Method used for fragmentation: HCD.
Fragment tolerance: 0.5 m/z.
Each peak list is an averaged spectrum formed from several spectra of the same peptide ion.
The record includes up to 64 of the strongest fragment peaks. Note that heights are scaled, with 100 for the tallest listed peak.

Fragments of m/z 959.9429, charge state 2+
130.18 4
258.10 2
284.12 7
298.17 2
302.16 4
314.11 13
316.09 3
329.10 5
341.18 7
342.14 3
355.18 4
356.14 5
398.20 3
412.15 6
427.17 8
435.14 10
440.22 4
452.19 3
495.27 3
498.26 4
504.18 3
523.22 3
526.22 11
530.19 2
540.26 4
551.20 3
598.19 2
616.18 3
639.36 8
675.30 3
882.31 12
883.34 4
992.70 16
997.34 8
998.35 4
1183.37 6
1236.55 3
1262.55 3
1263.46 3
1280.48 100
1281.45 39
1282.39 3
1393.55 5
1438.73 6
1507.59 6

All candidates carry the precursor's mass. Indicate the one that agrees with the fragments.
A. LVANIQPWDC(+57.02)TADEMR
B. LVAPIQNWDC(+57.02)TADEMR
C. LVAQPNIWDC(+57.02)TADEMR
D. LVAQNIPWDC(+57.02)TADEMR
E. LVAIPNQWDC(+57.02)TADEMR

Answer: D
b and y ions with a match: 8 for A, 5 for B, 7 for C, 11 for D and 5 for E.

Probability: 99%
Peaks accounted for: y3 (435.14), y7 (882.31), y8 (997.34), y9 (1183.37), y10 (1280.48), y11 (1393.55), y12 (1507.59), b3 (284.12), b4 (412.15), b5 (526.22), b6 (639.36), y10-H2O (1262.55), y10-NH3 (1263.46), a5 (498.26), y7 13C (883.34), y8 13C (998.35), y10 13C (1281.45)